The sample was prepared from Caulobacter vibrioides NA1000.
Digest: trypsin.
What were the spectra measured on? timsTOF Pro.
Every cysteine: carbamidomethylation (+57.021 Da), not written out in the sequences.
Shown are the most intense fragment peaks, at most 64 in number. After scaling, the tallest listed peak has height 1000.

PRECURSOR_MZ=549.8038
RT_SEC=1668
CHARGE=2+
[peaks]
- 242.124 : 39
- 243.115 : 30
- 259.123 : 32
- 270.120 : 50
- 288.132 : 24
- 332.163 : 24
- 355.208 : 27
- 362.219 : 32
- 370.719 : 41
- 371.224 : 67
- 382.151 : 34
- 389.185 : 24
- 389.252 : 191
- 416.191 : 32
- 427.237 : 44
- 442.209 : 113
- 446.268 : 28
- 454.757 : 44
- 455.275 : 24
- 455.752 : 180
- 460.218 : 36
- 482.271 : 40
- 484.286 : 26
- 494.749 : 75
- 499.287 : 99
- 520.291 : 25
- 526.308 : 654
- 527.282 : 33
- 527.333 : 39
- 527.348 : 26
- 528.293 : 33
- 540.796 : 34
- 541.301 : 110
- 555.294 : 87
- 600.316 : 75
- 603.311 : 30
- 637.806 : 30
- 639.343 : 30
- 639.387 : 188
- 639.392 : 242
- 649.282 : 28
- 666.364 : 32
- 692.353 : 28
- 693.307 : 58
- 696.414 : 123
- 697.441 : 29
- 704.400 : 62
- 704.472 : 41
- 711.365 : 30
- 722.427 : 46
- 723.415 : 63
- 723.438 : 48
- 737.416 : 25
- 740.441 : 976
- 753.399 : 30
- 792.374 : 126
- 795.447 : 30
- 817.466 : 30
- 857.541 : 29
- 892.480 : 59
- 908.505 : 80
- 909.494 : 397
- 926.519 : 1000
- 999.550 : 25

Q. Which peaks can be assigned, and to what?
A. 288.13 (WT internal), 370.72 (y6++), 389.25 (y3), 442.21 (b4-H2O), 454.76 (y7-H2O++), 460.22 (b4), 499.29 (y8++), 526.31 (y4), 540.80 (parent-H2O++), 555.29 (b5-H2O), 639.39 (y5), 692.35 (b6-H2O), 722.43 (y6-H2O), 723.42 (y6-NH3), 740.44 (y6), 908.51 (y7-H2O), 909.49 (y7-NH3), 926.52 (y7)

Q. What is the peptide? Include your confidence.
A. TAWTIHTLR
ID confidence: 99%

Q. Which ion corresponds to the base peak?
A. Assignment for m/z 926.519: y7, i.e. the last 7 residues (WTIHTLR), charge 1+.

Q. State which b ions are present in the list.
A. b4.